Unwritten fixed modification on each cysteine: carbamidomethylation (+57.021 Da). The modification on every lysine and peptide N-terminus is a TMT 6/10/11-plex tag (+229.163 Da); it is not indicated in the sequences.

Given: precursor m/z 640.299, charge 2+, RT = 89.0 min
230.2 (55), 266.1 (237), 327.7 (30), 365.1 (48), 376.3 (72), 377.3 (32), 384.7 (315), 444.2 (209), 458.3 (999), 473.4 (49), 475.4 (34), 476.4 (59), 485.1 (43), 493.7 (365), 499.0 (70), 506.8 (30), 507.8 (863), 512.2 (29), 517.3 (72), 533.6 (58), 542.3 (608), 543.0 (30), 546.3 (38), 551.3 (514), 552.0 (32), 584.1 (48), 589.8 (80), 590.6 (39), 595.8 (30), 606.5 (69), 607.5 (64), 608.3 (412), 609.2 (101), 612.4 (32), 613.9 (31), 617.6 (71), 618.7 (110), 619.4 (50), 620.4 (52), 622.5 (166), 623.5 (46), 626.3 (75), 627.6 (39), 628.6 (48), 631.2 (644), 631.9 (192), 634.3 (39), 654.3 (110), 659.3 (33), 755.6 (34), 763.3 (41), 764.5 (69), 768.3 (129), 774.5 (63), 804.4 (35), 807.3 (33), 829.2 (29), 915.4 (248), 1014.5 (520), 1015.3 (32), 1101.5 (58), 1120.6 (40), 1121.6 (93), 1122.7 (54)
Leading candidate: TGEHNFVSC, 99%
Calculated monoisotopic mass: 1278.5866 Da
Matched intensity: 54%
Bonds covered: 6 of 8
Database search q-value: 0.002
Cleavage: one end was not made by the enzyme
Residues the ladder does not order: T1-E3
Fragment annotation: 266.1 [y2]; 365.1 [y3]; 512.2 [y4]; 763.3 [y6]; 517.3 [b3]; 654.3 [b4]; 768.3 [b5]; 384.7 [b5++]; 915.4 [b6]; 458.3 [b6++]; 1014.5 [b7]; 507.8 [b7++]; 1101.5 [b8]; 551.3 [b8++]; 631.2 [precursor-H2O++]; 1015.3 [b7 isotope]

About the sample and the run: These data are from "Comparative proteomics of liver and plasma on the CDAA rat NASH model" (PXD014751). The sample comes from Rattus norvegicus. The sample: strain: Han Wistar (RjHan:WI); time: 12 weeks on diet; diet: CDAA and CSAA animals mixed in one TMT plex. The proteins underwent trypsin digestion. Setup: Orbitrap Fusion Lumos, CID. MS2 resolution: low (0.5 m/z tolerance).